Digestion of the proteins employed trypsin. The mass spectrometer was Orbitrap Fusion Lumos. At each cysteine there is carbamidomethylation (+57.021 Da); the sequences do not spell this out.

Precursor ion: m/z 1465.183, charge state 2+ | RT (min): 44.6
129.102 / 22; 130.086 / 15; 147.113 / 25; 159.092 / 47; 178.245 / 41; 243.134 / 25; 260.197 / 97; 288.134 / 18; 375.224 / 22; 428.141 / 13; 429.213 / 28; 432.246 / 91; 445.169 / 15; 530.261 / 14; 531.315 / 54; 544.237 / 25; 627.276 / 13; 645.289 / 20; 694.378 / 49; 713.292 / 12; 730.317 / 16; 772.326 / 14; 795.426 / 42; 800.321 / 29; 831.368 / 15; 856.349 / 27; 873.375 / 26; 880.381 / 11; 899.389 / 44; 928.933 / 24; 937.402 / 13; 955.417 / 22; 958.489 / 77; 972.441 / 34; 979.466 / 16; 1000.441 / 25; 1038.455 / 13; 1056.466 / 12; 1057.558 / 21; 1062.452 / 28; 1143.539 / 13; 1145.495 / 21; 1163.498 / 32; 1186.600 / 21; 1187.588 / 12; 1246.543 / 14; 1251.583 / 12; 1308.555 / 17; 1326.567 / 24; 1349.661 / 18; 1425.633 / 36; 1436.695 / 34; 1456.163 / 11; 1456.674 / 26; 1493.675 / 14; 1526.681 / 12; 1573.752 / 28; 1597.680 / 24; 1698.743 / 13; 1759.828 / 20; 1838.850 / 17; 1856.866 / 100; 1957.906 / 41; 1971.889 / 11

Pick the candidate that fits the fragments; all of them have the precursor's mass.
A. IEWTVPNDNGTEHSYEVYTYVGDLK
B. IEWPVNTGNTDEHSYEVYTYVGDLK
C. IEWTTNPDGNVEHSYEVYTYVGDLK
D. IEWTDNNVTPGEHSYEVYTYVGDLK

D

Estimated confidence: 0.99
What each peak is: y(1)-H2O (129.102); y(1)-NH3 (130.086); y(1) (147.113); immonium W (159.092); b(2) (243.134); y(2) (260.197); WT internal (288.134); y(3) (375.224); b(3) (429.213); y(4) (432.246); TDNN internal (445.169); b(4) (530.261); y(5) (531.315); b(5)-H2O (627.276); b(5) (645.289); y(6) (694.378); y(7) (795.426); b(7)-NH3 (856.349); b(7) (873.375); y(16) 2+ (928.933); b(8)-NH3 (955.417); y(8) (958.489); b(8) (972.441); y(17) 2+ (979.466); b(9)-NH3 (1056.466); y(9) (1057.558); y(10) (1186.600); y(11) (1349.661); y(12) (1436.695); precursor-NH3 2+ (1456.674); b(13) (1493.675); y(13) (1573.752); y(15) (1759.828); y(16)-H2O (1838.850); y(16) (1856.866); y(17) (1957.906); b(17) (1971.889)